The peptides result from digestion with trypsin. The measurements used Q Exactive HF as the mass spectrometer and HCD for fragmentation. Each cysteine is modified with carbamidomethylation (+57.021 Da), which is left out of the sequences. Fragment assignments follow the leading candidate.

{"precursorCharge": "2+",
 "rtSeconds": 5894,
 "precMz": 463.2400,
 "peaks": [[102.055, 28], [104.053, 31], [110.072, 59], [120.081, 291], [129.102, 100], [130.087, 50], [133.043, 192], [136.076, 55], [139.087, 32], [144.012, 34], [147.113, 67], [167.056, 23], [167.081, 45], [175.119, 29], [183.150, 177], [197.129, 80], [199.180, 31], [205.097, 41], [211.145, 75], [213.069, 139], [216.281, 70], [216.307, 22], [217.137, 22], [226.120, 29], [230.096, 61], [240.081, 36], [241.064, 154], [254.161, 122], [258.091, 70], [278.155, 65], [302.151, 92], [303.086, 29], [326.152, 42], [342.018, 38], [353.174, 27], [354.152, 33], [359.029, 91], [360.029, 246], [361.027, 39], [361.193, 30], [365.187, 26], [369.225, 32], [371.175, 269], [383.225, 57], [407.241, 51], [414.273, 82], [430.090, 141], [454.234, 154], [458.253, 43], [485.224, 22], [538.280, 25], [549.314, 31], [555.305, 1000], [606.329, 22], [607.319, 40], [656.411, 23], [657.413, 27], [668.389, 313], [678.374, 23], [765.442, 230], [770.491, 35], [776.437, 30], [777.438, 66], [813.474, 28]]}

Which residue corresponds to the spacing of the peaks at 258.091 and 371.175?
The difference is 113.084, which corresponds to leucine or isoleucine (L/I), residue mass 113.084.

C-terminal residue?
Tryptophan, i.e. W.

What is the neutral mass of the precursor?
Take the m/z, subtract 1.00728, multiply what remains by 2, and you get 924.465 Da.

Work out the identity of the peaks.
205.097 → y1 +W
302.151 → y2 +P
458.253 → y3 +R
555.305 → y4 +P
278.155 → y4(2+)
668.389 → y5 +L
765.442 → y6 +P
383.225 → y6(2+)
258.091 → b2 +CP
371.175 → b3 +L
361.193 → b6(2+) +PRP
538.280 → y4-NH3
240.081 → b2-H2O
133.043 → a1
230.096 → a2
454.234 → p-H2O(2+)
183.150 → internal PL-CO
211.145 → internal PL
254.161 → internal PR

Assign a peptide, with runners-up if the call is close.
CPLPRPW
ID confidence: 99%

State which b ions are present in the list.
b2, b3 and b6.

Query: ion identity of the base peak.
m/z 555.305 = y4; the last 4 residues (PRPW), charge 1+.

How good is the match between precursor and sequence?
The mass error is +1.6 ppm, as the calculated m/z is 463.2393.

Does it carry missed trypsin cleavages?
Count: 0.